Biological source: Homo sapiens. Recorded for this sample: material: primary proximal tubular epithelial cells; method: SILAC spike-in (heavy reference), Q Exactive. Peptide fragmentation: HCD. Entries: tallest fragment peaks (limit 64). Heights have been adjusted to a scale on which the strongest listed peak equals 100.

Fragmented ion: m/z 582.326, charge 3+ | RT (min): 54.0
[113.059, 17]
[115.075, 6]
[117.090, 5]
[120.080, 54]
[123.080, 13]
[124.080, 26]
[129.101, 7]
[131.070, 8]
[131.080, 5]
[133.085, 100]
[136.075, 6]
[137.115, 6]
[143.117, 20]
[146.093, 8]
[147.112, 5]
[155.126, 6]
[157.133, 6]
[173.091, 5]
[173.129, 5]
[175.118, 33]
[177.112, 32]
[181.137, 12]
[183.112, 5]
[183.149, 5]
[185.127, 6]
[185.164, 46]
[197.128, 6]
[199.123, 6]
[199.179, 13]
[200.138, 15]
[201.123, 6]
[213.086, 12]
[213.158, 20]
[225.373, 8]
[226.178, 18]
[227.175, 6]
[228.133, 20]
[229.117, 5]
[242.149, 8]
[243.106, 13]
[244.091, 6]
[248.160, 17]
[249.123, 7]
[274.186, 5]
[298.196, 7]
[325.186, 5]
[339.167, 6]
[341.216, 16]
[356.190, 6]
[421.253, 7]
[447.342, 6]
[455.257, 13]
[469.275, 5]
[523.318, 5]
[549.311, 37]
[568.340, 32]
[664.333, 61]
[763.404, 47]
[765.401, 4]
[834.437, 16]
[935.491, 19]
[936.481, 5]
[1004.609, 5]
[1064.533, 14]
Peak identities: {"y1 +R": 175.118, "y2 +V": 274.186, "y3 +F": 421.253, "y4 +Q": 549.311, "y5 +D": 664.333, "y6 +V": 763.404, "y7 +A": 834.437, "y8 +T": 935.491, "y9 +Q(+0.98)": 1064.533, "b2 +LV": 213.158, "b3 +Q": 341.216, "b4 +N": 455.257, "b5 +I": 568.340, "a2": 185.164, "int(TA)": 173.091, "int(II-CO)": 199.179, "int(VQ-CO)": 200.138, "int(II)": 227.175, "int(VQ)": 228.133, "int(QN)": 243.106, "int(DQ)": 244.091, "int(QNI)": 356.190, "int(QNII)": 469.275, "imm. F": 120.080}
Plausible peptides: {"LVQNIIQ(+0.98)TAVDQFVR": 0.98}
Modified residues: deamidation on Q7
Formula: C78H129N21O24
Intensity explained: 53%
Protein match: A-kinase anchor protein 12 (AKAP12, Q02952)
Protein positions: 1549-1563
Protein's organism: Homo sapiens
Measured neutral mass: 1743.956 Da